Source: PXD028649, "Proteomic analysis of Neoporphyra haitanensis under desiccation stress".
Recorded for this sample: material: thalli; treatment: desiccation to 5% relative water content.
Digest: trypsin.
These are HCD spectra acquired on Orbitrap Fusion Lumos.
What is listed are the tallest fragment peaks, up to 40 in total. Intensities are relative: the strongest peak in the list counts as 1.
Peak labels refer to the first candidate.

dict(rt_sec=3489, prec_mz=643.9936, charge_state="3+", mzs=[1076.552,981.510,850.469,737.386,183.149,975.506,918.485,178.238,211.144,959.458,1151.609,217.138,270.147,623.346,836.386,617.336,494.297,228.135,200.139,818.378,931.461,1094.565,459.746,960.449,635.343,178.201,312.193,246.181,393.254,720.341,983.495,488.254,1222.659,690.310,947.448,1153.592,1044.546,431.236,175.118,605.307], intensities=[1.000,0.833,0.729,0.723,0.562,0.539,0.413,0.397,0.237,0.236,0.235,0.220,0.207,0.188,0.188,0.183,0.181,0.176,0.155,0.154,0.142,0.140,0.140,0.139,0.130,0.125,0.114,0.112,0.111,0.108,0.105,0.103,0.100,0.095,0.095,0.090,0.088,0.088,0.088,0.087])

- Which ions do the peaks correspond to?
  m/z 246.18: y2
m/z 393.25: y3
m/z 494.30: y4
m/z 623.35: y5
m/z 737.39: y6
m/z 850.47: y7
m/z 981.51: y8
m/z 1151.61: y10
m/z 1222.66: y11
m/z 836.39: b9
m/z 270.15: b3-H2O
m/z 690.31: b7-H2O
m/z 818.38: b9-H2O
m/z 931.46: b10-H2O
m/z 200.14: int. LN-CO
m/z 228.14: int. LN

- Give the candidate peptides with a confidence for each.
    SSIFDASAGIMLNETFVK: 0.99

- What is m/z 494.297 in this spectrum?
  At m/z 494.297 the ion is y4, which denotes the last 4 residues (TFVK), charge 1+.

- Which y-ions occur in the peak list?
  y2, y3, y4, y5, y6, y7, y8, y10 and y11.

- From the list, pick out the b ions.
  b9.

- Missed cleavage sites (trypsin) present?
  None present.